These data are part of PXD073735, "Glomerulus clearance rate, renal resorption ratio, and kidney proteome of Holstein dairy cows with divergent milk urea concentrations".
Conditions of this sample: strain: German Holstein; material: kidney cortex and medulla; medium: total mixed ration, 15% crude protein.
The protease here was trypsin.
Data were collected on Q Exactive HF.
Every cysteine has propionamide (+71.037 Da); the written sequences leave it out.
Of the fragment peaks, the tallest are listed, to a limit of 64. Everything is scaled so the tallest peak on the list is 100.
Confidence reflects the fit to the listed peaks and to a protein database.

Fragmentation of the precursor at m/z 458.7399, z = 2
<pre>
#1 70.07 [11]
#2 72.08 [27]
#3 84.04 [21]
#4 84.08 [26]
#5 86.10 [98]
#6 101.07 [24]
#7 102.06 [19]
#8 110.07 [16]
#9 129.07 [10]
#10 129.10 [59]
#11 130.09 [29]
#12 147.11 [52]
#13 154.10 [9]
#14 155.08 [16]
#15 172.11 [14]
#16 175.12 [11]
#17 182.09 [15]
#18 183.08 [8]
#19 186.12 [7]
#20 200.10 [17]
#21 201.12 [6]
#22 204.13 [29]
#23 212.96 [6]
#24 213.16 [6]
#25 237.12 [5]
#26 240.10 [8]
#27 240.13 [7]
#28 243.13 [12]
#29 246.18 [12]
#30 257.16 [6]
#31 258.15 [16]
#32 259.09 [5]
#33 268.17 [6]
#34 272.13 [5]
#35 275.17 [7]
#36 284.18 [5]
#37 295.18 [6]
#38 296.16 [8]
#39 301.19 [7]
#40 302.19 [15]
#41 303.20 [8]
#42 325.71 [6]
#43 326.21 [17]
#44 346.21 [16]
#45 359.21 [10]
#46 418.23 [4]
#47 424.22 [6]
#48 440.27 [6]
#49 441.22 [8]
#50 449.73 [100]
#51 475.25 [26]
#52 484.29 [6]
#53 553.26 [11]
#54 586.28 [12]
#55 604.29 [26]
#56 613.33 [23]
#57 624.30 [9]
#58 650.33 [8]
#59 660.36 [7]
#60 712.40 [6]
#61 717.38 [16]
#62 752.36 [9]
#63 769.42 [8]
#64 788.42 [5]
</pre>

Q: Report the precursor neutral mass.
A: The m/z less the proton mass (1.00728), all multiplied by 2, is 915.465 Da.

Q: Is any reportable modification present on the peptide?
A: No reportable modification.

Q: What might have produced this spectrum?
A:
  QALEEAQK (confident)

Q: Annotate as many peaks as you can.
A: 84.04 is E-H2O immonium | 84.08 is K-NH3 immonium | 86.10 is L/I immonium | 101.07 is a(1) | 102.06 is E immonium | 129.10 is y(1)-H2O | 130.09 is y(1)-NH3 | 147.11 is y(1) | 172.11 is a(2) | 182.09 is b(2)-H2O | 183.08 is b(2)-NH3 | 200.10 is b(2) | 243.13 is int(LE) | 257.16 is y(2)-H2O | 258.15 is y(2)-NH3 | 259.09 is int(EE) | 275.17 is y(2) | 295.18 is b(3)-H2O | 296.16 is b(3)-NH3 | 346.21 is y(3) | 449.73 is precursor-H2O²⁺ | 475.25 is y(4) | 553.26 is b(5)-H2O | 586.28 is y(5)-H2O | 604.29 is y(5) | 624.30 is b(6)-H2O | 717.38 is y(6) | 752.36 is b(7)-H2O | 788.42 is y(7)
Likely interfering peptide: RVVEEVGK [z=2] - 204.13 is y(2) | 303.20 is y(3) | 484.29 is b(4) | 613.33 is b(5) | 660.36 is y(6) | 712.40 is b(6) | 769.42 is b(7)